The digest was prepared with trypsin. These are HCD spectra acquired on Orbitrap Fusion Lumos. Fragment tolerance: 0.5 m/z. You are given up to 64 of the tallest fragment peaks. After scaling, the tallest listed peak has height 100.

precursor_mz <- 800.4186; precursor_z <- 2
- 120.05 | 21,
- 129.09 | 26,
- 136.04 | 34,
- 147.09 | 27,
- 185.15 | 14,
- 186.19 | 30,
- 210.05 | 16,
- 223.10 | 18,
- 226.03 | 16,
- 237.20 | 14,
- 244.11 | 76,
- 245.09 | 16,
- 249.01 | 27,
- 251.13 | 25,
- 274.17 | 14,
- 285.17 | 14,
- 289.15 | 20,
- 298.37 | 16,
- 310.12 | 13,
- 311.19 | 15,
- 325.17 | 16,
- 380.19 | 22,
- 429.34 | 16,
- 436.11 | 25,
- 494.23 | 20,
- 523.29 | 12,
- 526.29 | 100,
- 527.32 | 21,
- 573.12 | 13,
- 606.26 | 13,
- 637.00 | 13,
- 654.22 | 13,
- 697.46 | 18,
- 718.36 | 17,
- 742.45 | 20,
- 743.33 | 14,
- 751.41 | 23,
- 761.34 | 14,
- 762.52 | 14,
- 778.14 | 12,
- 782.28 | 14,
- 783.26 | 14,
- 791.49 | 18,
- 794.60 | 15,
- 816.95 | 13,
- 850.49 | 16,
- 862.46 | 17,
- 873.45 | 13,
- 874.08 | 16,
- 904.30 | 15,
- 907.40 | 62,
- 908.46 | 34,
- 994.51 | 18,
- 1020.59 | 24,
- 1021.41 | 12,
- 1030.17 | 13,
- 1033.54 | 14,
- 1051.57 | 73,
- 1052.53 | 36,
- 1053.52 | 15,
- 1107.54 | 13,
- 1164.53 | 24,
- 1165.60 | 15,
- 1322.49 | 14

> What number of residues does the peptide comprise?
Length: 16 residues.

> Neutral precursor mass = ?
1598.823 Da, where the mass equals 2 times (m/z − 1.00728).

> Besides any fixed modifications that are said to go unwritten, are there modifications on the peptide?
The answer is no.

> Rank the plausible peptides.
FCGQLGSPLGNPPGKK (99%)

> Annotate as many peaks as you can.
147.09 y1 | 429.34 y4 | 526.29 y5 | 697.46 y7 | 907.40 y9 | 994.51 y10 | 1051.57 y11 | 1164.53 y12 | 251.13 b2 | 436.11 b4 | 606.26 b6 | 129.09 y1-H2O | 1033.54 y11-H2O | 223.10 a2 | 791.49 parent-H2O^2 | 527.32 y5 M+1 | 908.46 y9 M+1 | 1052.53 y11 M+1 | 1165.60 y12 M+1

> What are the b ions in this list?
b2, b4 and b6.

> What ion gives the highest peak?
m/z 526.29 is due to y5, that is, the last 5 residues (PPGKK), charge 1+.